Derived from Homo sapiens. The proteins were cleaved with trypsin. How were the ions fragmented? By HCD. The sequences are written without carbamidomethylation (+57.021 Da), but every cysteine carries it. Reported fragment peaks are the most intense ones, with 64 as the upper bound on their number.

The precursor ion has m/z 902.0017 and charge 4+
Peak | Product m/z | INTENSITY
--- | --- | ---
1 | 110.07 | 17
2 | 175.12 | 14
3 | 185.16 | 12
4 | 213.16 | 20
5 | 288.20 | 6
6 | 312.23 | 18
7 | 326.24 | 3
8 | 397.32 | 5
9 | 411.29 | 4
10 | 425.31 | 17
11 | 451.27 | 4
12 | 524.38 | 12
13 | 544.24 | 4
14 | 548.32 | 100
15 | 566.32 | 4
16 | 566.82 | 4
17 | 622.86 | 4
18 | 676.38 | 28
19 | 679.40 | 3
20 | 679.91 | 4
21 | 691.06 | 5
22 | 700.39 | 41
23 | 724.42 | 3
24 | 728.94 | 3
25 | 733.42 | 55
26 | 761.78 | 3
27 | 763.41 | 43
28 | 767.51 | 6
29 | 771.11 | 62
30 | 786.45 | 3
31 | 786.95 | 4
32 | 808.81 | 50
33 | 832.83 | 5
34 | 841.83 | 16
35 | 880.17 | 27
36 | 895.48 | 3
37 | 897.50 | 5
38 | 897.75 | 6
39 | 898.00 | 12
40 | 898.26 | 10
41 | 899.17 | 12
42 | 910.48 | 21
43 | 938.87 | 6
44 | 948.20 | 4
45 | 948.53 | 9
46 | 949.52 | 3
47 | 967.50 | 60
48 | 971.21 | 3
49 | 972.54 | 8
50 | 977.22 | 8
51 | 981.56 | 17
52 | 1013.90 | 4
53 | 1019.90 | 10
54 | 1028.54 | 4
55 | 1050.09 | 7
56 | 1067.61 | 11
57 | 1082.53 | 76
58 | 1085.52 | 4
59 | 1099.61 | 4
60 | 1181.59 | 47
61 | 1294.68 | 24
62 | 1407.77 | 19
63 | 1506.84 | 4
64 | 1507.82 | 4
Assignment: LVVLVKDNGEPPRSATATLHVLLVDGFSQPYLR, almost certain, 99%
Modified residues: none
Elemental formula: C164H266N44O47
Precursor mass error: -0.0 ppm
Observed mass: 3603.978 Da
Ion assignments:
* 110.07 = imm(H)
* 175.12 = y1
* 185.16 = a2
* 213.16 = b2
* 288.20 = y2
* 312.23 = b3
* 326.24 = VLL internal
* 397.32 = a4
* 411.29 = VVLV internal
* 425.31 = b4
* 451.27 = y3
* 524.38 = b5
* 548.32 = y4
* 676.38 = y5
* 700.39 = b20³⁺
* 733.42 = b21³⁺
* 763.41 = y6
* 767.51 = b7
* 771.11 = b22³⁺
* 808.81 = b23³⁺
* 841.83 = b24³⁺
* 880.17 = b25³⁺
* 897.50 = prec-H2O⁴⁺
* 897.75 = prec-NH3⁴⁺
* 898.00 = prec-NH3⁴⁺+i
* 898.26 = prec-NH3⁴⁺+2i
* 899.17 = b26³⁺
* 910.48 = y7
* 948.20 = b27³⁺
* 948.53 = b27³⁺+i
* 967.50 = y8
* 972.54 = b19-H2O²⁺
* 977.22 = b28³⁺
* 981.56 = b19²⁺
* 1019.90 = b29³⁺
* 1050.09 = b20²⁺
* 1067.61 = b10
* 1082.53 = y9
* 1099.61 = b21²⁺
* 1181.59 = y10
* 1294.68 = y11
* 1407.77 = y12
* 1506.84 = y13